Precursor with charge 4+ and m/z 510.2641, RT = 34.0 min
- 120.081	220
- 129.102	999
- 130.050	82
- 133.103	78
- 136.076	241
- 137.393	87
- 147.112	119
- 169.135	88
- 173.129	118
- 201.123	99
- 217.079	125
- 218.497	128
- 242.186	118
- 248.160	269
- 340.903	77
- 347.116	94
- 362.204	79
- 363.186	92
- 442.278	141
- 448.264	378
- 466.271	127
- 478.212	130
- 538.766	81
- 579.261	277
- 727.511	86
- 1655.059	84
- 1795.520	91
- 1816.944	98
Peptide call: IKTVSDKPVYGDGVTDDTK (90%)
Modified residues: none
Error: +0.3 ppm
Explained intensity: 49%
Backbone bonds with an ion: 6 of 18
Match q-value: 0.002
Peaks accounted for:
- 120.081	220 none
- 129.102	999 y1-H2O
- 130.050	82 none
- 133.103	78 none
- 136.076	241 Imm-Y
- 137.393	87 none
- 147.112	119 y1
- 169.135	88 none
- 173.129	118 none
- 201.123	99 none
- 217.079	125 none
- 218.497	128 none
- 242.186	118 b2
- 248.160	269 y2
- 340.903	77 none
- 347.116	94 none
- 362.204	79 none
- 363.186	92 y3
- 442.278	141 none
- 448.264	378 none
- 466.271	127 none
- 478.212	130 y4
- 538.766	81 none
- 579.261	277 y5
- 727.511	86 none
- 1655.059	84 none
- 1795.520	91 none
- 1816.944	98 none

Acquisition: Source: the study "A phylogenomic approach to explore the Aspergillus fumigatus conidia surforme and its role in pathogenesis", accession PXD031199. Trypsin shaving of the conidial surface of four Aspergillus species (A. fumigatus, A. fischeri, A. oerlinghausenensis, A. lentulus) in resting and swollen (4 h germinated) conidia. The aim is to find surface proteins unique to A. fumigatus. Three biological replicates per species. Experimental condition: material: conidial surface peptides (trypsin shaving); medium: potato dextrose agar. Cleaved with trypsin. Mass spectrometer: Q Exactive HF.